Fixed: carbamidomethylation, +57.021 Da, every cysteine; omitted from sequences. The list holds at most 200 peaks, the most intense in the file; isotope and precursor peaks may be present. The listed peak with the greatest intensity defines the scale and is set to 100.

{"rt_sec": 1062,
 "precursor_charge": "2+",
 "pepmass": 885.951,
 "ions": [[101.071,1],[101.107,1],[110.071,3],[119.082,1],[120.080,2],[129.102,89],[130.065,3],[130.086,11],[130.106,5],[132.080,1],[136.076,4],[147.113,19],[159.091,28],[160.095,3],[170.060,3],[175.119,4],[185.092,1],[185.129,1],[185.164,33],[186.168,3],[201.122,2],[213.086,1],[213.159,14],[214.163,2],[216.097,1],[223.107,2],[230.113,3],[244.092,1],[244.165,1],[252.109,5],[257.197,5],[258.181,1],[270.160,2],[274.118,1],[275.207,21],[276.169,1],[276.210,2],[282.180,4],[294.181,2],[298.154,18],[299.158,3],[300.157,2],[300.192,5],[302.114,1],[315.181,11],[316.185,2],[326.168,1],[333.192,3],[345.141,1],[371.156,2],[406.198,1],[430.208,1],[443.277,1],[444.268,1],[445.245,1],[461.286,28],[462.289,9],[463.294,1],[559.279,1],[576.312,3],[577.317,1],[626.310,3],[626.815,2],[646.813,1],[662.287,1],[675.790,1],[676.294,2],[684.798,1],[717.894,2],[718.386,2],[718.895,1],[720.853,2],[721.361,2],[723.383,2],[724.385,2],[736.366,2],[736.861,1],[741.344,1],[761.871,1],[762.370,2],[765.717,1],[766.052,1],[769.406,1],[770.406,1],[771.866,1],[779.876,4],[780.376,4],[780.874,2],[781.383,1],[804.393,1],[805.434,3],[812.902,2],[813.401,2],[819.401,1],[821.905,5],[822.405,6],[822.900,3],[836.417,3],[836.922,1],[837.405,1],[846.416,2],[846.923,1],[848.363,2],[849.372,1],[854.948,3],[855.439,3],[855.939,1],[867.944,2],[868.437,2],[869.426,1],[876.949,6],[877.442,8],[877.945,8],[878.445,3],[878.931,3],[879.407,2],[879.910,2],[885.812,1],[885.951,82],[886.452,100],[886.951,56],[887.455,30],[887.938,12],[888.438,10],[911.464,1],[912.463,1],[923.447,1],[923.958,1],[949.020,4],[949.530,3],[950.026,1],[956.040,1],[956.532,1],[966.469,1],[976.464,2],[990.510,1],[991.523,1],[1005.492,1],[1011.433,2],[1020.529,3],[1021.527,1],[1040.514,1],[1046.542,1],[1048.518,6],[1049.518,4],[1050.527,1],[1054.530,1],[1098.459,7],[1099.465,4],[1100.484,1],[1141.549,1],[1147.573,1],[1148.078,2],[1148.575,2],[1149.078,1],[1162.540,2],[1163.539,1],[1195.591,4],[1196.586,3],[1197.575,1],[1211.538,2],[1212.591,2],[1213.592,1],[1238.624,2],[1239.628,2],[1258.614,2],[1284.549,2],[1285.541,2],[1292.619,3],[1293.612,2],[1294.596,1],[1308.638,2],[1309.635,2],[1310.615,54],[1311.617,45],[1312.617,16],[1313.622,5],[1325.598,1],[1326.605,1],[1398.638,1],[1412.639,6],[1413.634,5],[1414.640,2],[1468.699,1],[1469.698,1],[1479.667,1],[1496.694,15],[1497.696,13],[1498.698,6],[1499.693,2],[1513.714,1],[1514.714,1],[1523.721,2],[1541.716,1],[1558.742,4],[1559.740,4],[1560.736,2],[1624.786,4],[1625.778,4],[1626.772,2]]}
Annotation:
y1 147.113
y2 275.207
y3 461.286
y4 576.312
y5 723.383
y7 966.469
y9 1308.638
y10++ 736.366
y11 1558.742
y11++ 779.876
y12++ 836.417
b2 213.159
b3 300.192
b6 805.434
b8 1048.518
b9 1195.591
b10 1310.615
b11 1496.694
b12 1624.786
b12++ 812.902
y1-H2O 129.102
y1-NH3 130.086
y2-H2O 257.197
y2-NH3 258.181
y3-H2O 443.277
y11-NH3 1541.716
b3-H2O 282.180
b4-H2O 445.245
b10-H2O++ 646.813
b11-NH3 1479.667
b12-NH3++ 804.393
a2 185.164
a8 1020.529
a11 1468.699
parent-H2O++ 876.949
parent-NH3++ 877.442
parent++ 885.951
int(IS) 201.122
int(NE-CO) 216.097
int(NE) 244.092
int(DW-CO) 274.118
int(DW) 302.114
int(WK) 315.181
int(DWK) 430.208
Imm-K 101.107
Imm-F 120.080
Imm-Y 136.076
Imm-W 159.091
y1-H2O isotope 130.106
Imm-W isotope 160.095
a2 isotope 186.168
b2 isotope 214.163
y2 isotope 276.210
int(WK) isotope 316.185
y3 isotope 462.289
y3 2nd isotope 463.294
y4 isotope 577.317
y5 isotope 724.385
y10++ isotope 736.861
y11++ isotope 780.376
y11++ 2nd isotope 780.874
b12++ isotope 813.401
y12++ isotope 836.922
parent-NH3++ isotope 877.945
parent-NH3++ 2nd isotope 878.445
parent++ isotope 886.452
parent++ 2nd isotope 886.951
parent++ 3rd isotope 887.455
a8 isotope 1021.527
b8 isotope 1049.518
b8 2nd isotope 1050.527
b9 isotope 1196.586
y9 isotope 1309.635
b10 isotope 1311.617
b10 2nd isotope 1312.617
b10 3rd isotope 1313.622
a11 isotope 1469.698
b11 isotope 1497.696
b11 2nd isotope 1498.698
b11 3rd isotope 1499.693
y11 isotope 1559.740
y11 2nd isotope 1560.736
b12 isotope 1625.778
b12 2nd isotope 1626.772
ID: VISYWRNEFDWKK
Probability: 0.99
Elemental formula: C85H119N21O21; Matched intensity: 77%; Bonds covered: 10 of 12; Neutral mass: 1769.887 Da; Residues the ladder does not order: W5-R6, N7-E8

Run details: Origin (species): Homo sapiens. Protease for the digest: trypsin. The peptide ions were fragmented by HCD.